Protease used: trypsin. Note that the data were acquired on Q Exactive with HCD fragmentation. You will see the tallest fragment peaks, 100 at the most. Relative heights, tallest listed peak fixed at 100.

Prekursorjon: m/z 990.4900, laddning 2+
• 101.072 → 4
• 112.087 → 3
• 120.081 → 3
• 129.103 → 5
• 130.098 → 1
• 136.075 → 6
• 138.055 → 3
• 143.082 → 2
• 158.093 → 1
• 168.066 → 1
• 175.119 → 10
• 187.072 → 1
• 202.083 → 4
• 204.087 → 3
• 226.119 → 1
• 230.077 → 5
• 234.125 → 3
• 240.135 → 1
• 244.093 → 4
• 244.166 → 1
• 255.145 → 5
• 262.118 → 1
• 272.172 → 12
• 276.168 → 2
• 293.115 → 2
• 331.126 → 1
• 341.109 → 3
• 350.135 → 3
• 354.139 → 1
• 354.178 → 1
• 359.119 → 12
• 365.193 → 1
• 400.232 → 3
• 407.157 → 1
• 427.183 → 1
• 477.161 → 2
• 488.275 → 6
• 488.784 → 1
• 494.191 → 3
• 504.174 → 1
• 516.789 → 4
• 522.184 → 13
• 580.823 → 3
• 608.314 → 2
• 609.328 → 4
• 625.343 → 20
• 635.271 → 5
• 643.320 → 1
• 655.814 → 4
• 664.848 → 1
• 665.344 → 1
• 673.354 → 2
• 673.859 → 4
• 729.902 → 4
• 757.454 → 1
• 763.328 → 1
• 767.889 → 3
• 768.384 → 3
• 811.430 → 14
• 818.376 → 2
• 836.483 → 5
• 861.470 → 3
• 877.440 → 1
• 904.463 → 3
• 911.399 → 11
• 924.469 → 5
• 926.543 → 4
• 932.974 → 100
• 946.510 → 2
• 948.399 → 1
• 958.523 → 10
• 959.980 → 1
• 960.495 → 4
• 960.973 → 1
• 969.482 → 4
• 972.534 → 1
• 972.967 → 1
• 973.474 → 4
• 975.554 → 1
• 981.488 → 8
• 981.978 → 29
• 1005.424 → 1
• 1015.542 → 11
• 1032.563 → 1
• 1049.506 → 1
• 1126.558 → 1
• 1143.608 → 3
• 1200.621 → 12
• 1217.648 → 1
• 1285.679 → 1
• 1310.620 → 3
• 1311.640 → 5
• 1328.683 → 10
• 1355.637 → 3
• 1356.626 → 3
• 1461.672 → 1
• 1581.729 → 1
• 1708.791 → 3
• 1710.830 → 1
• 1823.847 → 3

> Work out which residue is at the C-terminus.
R, arginine.

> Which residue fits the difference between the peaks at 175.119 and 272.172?
The two peaks differ by 97.053; this matches proline (P), residue mass 97.053.

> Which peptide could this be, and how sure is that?
DGGEYIQGQGPPRPQQPR, secure

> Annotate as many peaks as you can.
- 175.119: y1
- 272.172: y2
- 400.232: y3
- 625.343: y5
- 975.554: y8
- 1032.563: y9
- 516.789: y9^2
- 580.823: y10^2
- 1217.648: y11
- 609.328: y11^2
- 673.354: y12^2
- 729.902: y13^2
- 811.430: y14^2
- 904.463: y16^2
- 932.974: y17^2
- 230.077: b3
- 359.119: b4
- 522.184: b5
- 635.271: b6
- 763.328: b7
- 948.399: b9
- 1005.424: b10
- 1355.637: b13
- 1708.791: b16
- 158.093: y1-NH3
- 255.145: y2-NH3
- 608.314: y5-NH3
- 861.470: y7-NH3
- 958.523: y8-NH3
- 1015.542: y9-NH3
- 1143.608: y10-NH3
- 1200.621: y11-NH3
- 1328.683: y12-NH3
- 664.848: y12-NH3^2
- 924.469: y17-NH3^2
- 341.109: b4-H2O
- 504.174: b5-H2O
- 202.083: a3
- 331.126: a4
- 494.191: a5
- 981.488: parent-H2O^2
- 981.978: parent-NH3^2
- 187.072: GE internal
- 226.119: PQ internal
- 244.093: GGE internal
- 293.115: EY internal
- 350.135: GEY internal
- 354.178: PQQ internal
- 407.157: GGEY internal
- 101.072: imm(Q)
- 112.087: imm(R-NH3)
- 136.075: imm(Y)
- 665.344: y12-NH3^2+i
- 673.859: y12^2+i

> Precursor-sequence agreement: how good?
Calc. m/z 990.4877, error +2.3 ppm.